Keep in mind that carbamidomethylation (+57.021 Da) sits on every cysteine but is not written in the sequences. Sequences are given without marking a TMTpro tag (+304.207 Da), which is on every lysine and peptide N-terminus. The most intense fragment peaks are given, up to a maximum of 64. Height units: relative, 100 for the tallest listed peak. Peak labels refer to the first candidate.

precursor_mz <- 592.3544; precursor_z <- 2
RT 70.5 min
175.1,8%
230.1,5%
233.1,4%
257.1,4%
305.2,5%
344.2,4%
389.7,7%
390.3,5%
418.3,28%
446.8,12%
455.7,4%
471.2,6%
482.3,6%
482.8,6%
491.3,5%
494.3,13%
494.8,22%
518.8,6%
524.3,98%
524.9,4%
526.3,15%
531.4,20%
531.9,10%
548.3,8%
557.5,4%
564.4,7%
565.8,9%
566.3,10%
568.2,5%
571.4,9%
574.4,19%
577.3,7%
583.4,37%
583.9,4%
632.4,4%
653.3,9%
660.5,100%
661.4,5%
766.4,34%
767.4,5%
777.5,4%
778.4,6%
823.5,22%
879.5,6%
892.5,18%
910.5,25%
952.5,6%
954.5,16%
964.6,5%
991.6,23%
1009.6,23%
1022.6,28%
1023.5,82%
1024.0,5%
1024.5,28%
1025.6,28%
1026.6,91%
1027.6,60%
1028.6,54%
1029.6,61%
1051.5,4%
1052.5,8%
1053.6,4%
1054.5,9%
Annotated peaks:
660.5	b3
524.3	y4
583.4	precursor-H2O^2+
766.4	y6
418.3	b1
910.5	b5
991.6	b6-H2O
1009.6	b6
823.5	b4
531.4	b2
892.5	b5-H2O
653.3	y5
175.1	y1
390.3	a1
661.4	b3 isotope
767.4	y6 isotope
344.2	y3-NH3
632.4	a3
257.1	y2-NH3
Best candidate: LLEYSVR
Match probability: 0.99
Monoisotopic mass: 1182.6933 Da
Species: Streptomyces formicae
Precursor neutral mass: 1182.694 Da
Order taken from the database: none

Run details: The sample under study is from Streptomyces formicae. The sample: material: whole-cell biomass; medium: SFM agar; time: 5 days growth. Protein cleavage by trypsin. The mass spectrometer used was Orbitrap Eclipse, with CID as the fragmentation method. Fragment m/z values are accurate only to about 0.5.